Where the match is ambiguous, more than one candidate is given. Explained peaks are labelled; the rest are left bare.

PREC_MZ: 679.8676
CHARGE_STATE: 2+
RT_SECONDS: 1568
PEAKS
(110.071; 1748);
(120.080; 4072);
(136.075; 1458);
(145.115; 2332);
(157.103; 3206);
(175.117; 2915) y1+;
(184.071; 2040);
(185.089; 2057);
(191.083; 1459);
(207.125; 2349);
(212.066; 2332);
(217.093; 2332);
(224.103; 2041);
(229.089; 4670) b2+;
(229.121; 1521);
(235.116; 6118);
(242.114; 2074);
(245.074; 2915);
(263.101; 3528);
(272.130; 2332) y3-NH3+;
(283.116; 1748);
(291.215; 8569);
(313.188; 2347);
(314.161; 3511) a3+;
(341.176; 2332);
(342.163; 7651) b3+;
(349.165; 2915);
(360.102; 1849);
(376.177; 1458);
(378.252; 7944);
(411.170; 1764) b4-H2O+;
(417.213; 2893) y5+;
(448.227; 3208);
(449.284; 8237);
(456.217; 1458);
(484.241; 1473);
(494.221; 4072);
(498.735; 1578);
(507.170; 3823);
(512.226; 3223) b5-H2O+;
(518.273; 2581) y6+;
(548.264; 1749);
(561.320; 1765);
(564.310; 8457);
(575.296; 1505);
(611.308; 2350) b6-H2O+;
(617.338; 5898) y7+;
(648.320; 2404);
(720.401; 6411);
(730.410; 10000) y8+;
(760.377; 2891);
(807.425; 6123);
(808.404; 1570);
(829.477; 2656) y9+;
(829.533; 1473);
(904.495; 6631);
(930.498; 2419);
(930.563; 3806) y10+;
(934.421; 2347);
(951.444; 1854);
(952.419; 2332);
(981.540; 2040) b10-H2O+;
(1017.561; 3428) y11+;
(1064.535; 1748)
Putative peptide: (ac)-ADLSTVLVTGAGGR (prob. 0.99)
Mods: acetylation on the N-terminus
Precursor error: +0.4 ppm
Share of listed intensity explained: 29%
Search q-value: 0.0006
Source protein: NAD(P)-binding domain-containing protein (COLO4_14783, A0A1R3JQZ3)
Location: 2-15
Order not fixed by the main ion series: A1-D2, G10-G13

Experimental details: The material is from Corchorus olitorius. Experimental condition: run type: fraction series; material: seedling extracellular matrix; extract: CaCl2-extracted cell wall proteins; itraq mix: uninfected control (114), Macrophomina phaseolina infected 24 h (115), 48 h (116), 96 h (117); fraction: SCX fraction 5. The enzyme used for digestion was trypsin. The instrument used was TripleTOF 6600.